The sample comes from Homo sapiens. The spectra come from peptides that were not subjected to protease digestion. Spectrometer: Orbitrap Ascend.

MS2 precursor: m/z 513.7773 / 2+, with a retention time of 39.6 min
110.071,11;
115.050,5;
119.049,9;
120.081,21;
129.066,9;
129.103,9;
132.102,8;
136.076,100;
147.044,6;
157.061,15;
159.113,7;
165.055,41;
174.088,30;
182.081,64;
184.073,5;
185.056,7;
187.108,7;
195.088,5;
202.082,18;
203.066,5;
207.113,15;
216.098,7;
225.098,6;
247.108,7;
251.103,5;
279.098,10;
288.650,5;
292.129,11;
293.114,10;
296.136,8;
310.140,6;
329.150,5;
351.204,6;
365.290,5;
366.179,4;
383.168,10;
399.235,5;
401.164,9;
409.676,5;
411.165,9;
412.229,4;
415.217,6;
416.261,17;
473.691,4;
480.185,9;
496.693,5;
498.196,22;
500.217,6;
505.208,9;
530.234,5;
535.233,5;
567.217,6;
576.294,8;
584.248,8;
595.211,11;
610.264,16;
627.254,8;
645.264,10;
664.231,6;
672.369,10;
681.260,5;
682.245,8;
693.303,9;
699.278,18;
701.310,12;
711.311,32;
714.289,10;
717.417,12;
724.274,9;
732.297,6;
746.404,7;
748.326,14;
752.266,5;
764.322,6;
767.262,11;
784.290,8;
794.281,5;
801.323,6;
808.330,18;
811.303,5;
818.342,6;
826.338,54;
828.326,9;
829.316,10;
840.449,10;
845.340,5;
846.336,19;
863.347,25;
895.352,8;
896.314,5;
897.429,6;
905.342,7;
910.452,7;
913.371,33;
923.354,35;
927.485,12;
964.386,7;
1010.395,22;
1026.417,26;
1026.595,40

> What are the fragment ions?
ion	m/z
y1 +Y	182.081
y2 +Q	310.140
y7	840.449
y8 +S	927.485
b2 +VS	187.108
b7	717.417
y2-H2O	292.129
y2-NH3	293.114
y8-NH3	910.452
a2	159.113
imm Y	136.076

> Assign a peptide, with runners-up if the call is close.
* VSSKTTLQY	99%